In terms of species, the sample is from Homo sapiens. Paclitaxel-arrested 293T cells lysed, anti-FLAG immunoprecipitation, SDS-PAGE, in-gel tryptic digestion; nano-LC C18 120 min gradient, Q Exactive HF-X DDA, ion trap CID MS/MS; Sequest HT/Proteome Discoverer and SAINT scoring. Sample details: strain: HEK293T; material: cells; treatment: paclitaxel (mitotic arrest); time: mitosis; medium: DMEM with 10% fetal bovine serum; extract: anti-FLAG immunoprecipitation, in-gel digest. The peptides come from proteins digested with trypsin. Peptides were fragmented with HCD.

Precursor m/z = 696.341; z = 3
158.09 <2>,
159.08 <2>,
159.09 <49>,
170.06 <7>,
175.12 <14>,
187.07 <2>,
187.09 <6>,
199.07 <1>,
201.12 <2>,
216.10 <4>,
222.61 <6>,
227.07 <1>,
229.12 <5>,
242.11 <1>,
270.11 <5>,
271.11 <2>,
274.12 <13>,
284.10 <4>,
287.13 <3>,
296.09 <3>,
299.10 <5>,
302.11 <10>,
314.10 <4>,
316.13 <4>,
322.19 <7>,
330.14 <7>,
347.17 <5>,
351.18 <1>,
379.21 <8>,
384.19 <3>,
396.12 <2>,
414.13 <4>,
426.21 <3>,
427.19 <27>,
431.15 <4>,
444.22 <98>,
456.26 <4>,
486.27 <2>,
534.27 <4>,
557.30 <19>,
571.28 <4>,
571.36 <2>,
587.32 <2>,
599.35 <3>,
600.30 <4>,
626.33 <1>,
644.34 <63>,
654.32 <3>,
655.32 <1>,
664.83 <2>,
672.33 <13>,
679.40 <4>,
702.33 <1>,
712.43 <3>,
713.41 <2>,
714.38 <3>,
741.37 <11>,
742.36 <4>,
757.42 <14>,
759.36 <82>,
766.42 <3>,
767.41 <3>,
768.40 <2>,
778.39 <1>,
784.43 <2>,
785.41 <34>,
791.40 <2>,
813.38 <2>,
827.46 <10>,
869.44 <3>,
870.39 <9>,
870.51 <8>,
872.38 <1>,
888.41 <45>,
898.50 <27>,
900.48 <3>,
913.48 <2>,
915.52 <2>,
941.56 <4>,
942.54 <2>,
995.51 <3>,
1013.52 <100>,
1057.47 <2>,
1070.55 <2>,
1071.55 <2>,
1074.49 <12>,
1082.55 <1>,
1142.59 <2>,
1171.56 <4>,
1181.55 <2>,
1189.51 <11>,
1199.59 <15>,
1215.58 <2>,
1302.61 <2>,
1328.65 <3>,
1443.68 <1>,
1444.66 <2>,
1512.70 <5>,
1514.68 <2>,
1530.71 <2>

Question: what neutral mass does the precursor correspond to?
2086.001 Da; that is (m/z − 1.00728) times 3.

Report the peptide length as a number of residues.
Residue count: 17.

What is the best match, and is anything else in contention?
GELRDTILDWEDSLPD[Carbamidomethyl]R (prob. 0.90)

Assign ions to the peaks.
158.09 y_1-NH3 | 159.08 a_2 | 159.09 Imm-W | 175.12 y_1 | 187.07 b_2 | 201.12 internal SL | 222.61 y_3^2 | 229.12 internal LD | 242.11 internal PD[Carbamidomethyl]-CO | 270.11 internal PD[Carbamidomethyl] | 274.12 internal DW-CO | 302.11 internal DW | 316.13 internal WE | 330.14 y_2-NH3 | 347.17 y_2 | 426.21 y_3-H2O | 427.19 y_3-NH3 | 431.15 internal DWE | 444.22 y_3 | 456.26 b_4 | 486.27 internal LRDT | 557.30 y_4 | 571.28 b_5 | 600.30 b_10^2 | 626.33 y_5-H2O | 644.34 y_5 | 654.32 b_6-H2O | 664.83 b_11^2 | 672.33 b_6 | 757.42 a_7 | 759.36 y_6 | 767.41 b_7-H2O | 785.41 b_7 | 870.39 y_7-H2O | 888.41 y_7 | 898.50 b_8 | 995.51 b_9-H2O | 1013.52 b_9 | 1074.49 y_8 | 1189.51 y_9 | 1302.61 y_10 | 1328.65 b_11 | 1443.68 b_12 | 1512.70 b_13-H2O | 1530.71 b_13

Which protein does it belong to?
NAD-dependent protein deacylase sirtuin-6 (SIRT6, Q8N6T7), residues 179 to 195.

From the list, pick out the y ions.
y1, y2, y3, y4, y5, y6, y7, y8, y9 and y10.